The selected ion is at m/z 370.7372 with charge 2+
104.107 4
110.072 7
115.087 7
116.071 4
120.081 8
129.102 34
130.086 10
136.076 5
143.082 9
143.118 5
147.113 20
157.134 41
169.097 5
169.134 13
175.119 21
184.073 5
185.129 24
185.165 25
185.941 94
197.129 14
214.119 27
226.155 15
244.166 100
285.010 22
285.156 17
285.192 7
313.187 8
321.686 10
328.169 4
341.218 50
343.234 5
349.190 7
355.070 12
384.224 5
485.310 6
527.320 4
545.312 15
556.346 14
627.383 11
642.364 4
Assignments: y2 at 244.166, a2 at 157.134, y1-H2O at 129.102, internal-AAA at 214.119, b2 at 185.129, y1 at 147.113, internal-AAAA at 285.156, y2-H2O at 226.155, y6 at 556.346, y7 at 627.383, y1-NH3 at 130.086, internal-AAAV at 313.187, y5 at 485.310, y3 at 343.234
Matches:
  LAAAAVPK: probable, 95%
Monoisotopic mass: 739.4592 Da; Precursor mass error: +0.8 ppm; Intensity explained: 47%; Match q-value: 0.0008; Precursor neutral mass: 739.460 Da

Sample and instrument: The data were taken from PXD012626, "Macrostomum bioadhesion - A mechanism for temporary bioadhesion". Origin (species): Macrostomum lignano. The sample: strain: DV1. The peptides come from proteins digested with trypsin. Run on Q Exactive, fragmented with HCD.